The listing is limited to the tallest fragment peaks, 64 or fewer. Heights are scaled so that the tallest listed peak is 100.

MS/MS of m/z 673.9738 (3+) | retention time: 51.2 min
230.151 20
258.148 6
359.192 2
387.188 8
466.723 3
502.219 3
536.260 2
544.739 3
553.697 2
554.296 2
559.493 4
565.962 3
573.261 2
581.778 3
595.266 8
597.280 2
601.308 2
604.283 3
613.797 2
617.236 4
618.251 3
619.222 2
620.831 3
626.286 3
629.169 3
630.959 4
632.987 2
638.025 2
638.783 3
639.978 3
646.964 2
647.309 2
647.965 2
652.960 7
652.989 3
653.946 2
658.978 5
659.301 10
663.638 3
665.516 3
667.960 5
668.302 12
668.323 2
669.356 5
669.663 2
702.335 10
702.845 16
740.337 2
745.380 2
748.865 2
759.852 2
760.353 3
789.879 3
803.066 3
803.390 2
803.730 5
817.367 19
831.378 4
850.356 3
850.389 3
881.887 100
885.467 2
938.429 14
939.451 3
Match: [Carbamidomethyl]-SLEDDIRSDTSFM[Oxidation]FQR, 0.80
Observed mass: 2018.900 Da
What each peak is: y4 597.280; y6 831.378; y7^2 466.723; y11^2 702.335; y12^2 759.852; y13^2 817.367; y14^2 881.887; y15^2 938.429; b2 258.148; b3 387.188; b4 502.219; b5 617.236; b9^2 544.739; b10^2 595.266; b11^2 638.783; b14-18^2 850.356; a2 230.151; a3 359.192; precursor-18^3 667.960; precursor-17^3 668.302; y12^2 M+1 760.353

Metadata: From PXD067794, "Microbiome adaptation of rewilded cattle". Species sampled: Bos taurus. Sample details: material: feces; setting: rewilded free-ranging herd, forest and coastal foraging; extract: microbial cell protein, in-gel tryptic digest. Proteolytic enzyme: trypsin. Which instrument? timsTOF Pro.